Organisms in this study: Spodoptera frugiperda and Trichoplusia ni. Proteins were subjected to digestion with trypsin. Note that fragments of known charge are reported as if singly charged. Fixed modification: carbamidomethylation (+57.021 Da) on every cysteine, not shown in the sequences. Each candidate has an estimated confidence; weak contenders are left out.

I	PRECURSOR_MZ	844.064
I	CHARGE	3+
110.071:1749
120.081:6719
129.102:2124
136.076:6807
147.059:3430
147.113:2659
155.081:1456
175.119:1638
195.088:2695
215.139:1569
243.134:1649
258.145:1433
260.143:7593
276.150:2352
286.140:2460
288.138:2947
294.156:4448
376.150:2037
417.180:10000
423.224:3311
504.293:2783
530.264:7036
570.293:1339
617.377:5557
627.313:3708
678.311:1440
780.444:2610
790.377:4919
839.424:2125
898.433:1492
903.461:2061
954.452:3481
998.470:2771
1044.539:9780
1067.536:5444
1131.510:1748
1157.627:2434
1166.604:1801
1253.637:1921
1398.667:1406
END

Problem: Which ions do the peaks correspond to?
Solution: 110.07 -> Imm-H | 120.08 -> Imm-F | 129.10 -> y1-H2O | 136.08 -> Imm-Y | 147.11 -> y1 | 195.09 -> b2 | 215.14 -> internal-EI-CO | 243.13 -> internal-EI | 258.15 -> y2-H2O | 294.16 -> b3 | 423.22 -> y3 | 504.29 -> b5 | 570.29 -> y4 | 617.38 -> b6 | 627.31 -> y5 | 780.44 -> b7 | 790.38 -> y6 | 903.46 -> y7

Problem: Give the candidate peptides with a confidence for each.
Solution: HGVPLLYSGESDENEIYGFFEK [99%]

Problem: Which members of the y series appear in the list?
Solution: y1, y3, y4, y5, y6 and y7.

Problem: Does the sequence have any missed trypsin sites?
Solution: None were missed.